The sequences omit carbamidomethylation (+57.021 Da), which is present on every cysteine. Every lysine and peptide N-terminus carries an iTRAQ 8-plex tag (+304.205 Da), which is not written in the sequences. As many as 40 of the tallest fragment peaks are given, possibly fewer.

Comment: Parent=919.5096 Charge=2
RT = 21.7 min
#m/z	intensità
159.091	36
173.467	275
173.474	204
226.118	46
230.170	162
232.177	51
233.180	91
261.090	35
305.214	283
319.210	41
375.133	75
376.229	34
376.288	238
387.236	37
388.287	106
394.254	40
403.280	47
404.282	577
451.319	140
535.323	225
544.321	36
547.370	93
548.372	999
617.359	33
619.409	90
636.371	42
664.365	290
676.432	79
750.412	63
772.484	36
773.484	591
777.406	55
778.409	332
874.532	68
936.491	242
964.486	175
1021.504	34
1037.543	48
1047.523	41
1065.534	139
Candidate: VMENWTPGAPK, 99%
Mods: only the fixed ones
Monoisotopic mass: 1837.0018 Da
Precursor error: +1.6 ppm
Share of listed intensity explained: 78%
Backbone bonds with an ion: 10 of 10
Protein match: Aromatic/aminoadipate aminotransferase 1 (ARO8, P53090)
Neutral mass: 1837.005 Da
Ion assignments: {"y1": 451.319, "y2": 548.372, "y3": 619.409, "y4": 676.432, "y5": 773.484, "y6": 874.532, "b1": 404.282, "b2": 535.323, "b3": 664.365, "b4": 778.409, "b5": 964.486, "b6": 1065.534, "b6-H2O": 1047.523, "a1": 376.288, "a3": 636.371, "a4": 750.412, "a5": 936.491, "a6": 1037.543, "int(PGA)": 226.118, "int(ME)": 261.090, "int(MEN)": 375.133, "Imm-W": 159.091, "whole tag": 305.214}

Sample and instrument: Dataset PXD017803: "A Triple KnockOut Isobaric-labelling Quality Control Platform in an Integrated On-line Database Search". Source organism: Saccharomyces cerevisiae. The study presents a quality control platform for isobaric-tag (TMTpro) quantification built on a Triple Knock-Out yeast digest standard, in which knockout channels reveal ratio compression from ion interference. Labelled standard digests are acquired with different acquisition methods to compare interference and instrument performance. The enzyme used for digestion was trypsin. Fragment ions were generated by HCD.